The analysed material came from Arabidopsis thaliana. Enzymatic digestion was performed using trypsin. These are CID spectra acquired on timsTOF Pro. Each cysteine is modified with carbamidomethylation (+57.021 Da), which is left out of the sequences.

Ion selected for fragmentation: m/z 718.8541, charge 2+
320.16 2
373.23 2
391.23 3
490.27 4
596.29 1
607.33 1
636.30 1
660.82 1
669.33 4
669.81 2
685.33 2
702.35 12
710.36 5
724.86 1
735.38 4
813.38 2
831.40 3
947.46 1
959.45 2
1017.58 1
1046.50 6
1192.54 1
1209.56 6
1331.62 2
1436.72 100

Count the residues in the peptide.
The peptide is 12 residues long.

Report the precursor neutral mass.
Taking the proton mass 1.00728 off the m/z and then multiplying by 2 gives 1435.694 Da.

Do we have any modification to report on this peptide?
Negative.

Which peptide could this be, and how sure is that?
  VKYSQEPDNQTK (confident)

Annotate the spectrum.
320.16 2 ?
373.23 2 b3-H2O+
391.23 3 b3+
490.27 4 y4+
596.29 1 ?
607.33 1 ?
636.30 1 ?
660.82 1 y11-NH3++
669.33 4 y11++
669.81 2 ?
685.33 2 y6-NH3+
702.35 12 y6+
710.36 5 p-NH3++
724.86 1 ?
735.38 4 b6+
813.38 2 y7-H2O+
831.40 3 y7+
947.46 1 b8+
959.45 2 y8+
1017.58 1 ?
1046.50 6 y9+
1192.54 1 y10-NH3+
1209.56 6 y10+
1331.62 2 ?
1436.72 100 p+

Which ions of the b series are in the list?
b3, b6 and b8.

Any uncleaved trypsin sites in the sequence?
1 in total, after K2.

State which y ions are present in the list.
y4, y6, y7, y8, y9, y10 and y11.

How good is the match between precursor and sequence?
Using the theoretical m/z of 718.8544, one obtains an error of -0.5 ppm.